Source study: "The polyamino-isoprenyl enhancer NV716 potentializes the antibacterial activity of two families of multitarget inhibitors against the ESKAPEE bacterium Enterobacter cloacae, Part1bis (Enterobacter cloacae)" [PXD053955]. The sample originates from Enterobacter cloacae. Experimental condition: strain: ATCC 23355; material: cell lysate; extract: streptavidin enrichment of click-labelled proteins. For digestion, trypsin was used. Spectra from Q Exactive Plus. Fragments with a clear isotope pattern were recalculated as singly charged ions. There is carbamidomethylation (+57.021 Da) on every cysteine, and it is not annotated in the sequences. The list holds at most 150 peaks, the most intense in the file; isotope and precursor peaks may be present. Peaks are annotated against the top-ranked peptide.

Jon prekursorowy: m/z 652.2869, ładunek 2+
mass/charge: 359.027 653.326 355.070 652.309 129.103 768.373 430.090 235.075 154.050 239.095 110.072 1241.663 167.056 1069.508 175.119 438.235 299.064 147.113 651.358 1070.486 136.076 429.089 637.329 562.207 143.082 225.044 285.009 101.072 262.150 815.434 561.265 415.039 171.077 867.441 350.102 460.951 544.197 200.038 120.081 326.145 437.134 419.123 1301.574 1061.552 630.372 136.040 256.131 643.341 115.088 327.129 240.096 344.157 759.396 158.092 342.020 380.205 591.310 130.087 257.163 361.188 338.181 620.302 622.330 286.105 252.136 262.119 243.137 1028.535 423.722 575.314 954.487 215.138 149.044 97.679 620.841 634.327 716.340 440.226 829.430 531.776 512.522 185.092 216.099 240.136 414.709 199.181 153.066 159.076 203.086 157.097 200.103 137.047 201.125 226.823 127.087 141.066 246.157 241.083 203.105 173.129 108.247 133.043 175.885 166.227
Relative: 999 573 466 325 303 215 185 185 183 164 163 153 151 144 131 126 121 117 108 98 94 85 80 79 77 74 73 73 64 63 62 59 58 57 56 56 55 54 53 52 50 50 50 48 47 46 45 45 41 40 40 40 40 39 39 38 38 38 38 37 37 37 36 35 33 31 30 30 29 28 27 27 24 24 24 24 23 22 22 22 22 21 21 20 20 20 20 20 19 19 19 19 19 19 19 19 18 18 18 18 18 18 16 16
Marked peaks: 147.113 is y1 +K | 438.235 is y3 +YQ | 637.329 is y5 +AQ | 768.373 is y6 +M | 867.441 is y7 +V | 1069.508 is y9 +DS | 235.075 is b2 +SM[Oxidation] | 350.102 is b3 +D | 437.134 is b4 +S | 129.103 is y1-H2O | 130.087 is y1-NH3 | 257.163 is y2-H2O | 620.302 is y5-NH3 | 171.077 is b2-CH4SO | 286.105 is b3-CH4SO | 419.123 is b4-H2O | 101.072 is immonium Q | 136.076 is immonium Y
Ranking:
  SM[Oxidation]DSVMAQYQK 0.99
PTMs: oxidation on M2
Chemical formula: C53H86N14O20S2
Error: +0.6 ppm
Bonds covered: 7 of 10
Protein match: Uridine kinase (udk, A0A0M7DEK2)
Location: 206-216
Measured neutral mass: 1302.559 Da
Residues whose order the peaks leave open: S1-M2, A7-Q8, Y9-Q10